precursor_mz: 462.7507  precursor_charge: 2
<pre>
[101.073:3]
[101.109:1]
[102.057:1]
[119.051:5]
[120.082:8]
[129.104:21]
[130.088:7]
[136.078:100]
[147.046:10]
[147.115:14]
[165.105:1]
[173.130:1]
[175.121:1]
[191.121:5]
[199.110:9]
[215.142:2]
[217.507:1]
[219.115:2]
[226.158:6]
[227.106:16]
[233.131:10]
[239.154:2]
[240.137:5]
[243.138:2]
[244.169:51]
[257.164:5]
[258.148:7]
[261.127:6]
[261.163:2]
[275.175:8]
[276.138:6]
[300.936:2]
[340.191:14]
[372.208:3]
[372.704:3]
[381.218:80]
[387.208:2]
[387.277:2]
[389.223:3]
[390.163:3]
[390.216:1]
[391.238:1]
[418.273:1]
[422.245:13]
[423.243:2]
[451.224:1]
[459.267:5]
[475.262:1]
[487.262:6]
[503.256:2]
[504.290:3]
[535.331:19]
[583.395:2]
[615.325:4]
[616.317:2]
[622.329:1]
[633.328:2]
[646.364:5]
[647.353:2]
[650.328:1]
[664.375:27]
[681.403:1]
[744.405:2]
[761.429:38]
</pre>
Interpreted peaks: 147.115 -> y1+; 275.175 -> y2+; 422.245 -> y3+; 535.331 -> y4+; 664.375 -> y5+; 761.429 -> y6+; 381.218 -> y6++; 261.127 -> b2+; 503.256 -> b4+; 650.328 -> b5+; 129.104 -> y1-H2O+; 130.088 -> y1-NH3+; 257.164 -> y2-H2O+; 258.148 -> y2-NH3+; 646.364 -> y5-H2O+; 647.353 -> y5-NH3+; 744.405 -> y6-NH3+; 372.208 -> y6-H2O++; 372.704 -> y6-NH3++; 233.131 -> a2+; 475.262 -> a4+; 622.329 -> a5+; 199.110 -> int. PE-CO; 215.142 -> int. EL-CO; 227.106 -> int. PE; 243.138 -> int. EL; 261.163 -> int. LF; 276.138 -> int. FQ; 340.191 -> int. PEL; 389.223 -> int. LFQ; 487.262 -> int. PELF; 615.325 -> int. PELFQ; 101.073 -> imm. Q; 101.109 -> imm. K; 102.057 -> imm. E; 120.082 -> imm. F; 136.078 -> imm. Y
First choice: YPELFQK
Posterior probability: 99%
Modifications: none
Theoretical neutral mass: 923.4753 Da
Precursor mass error: +12.5 ppm
From protein: dextransucrase (KIJ07_01180, A0ABS7V231)
Organism: Leuconostoc gelidum
Observed mass: 923.487 Da
Stretches of unproven order: none

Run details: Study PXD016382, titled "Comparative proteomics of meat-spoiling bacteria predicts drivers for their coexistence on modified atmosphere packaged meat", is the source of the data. Sample details: material: bacterial cells; medium: meat simulation medium; time: exponential growth phase. Digestion was done with trypsin. Setup: Q Exactive HF-X, HCD.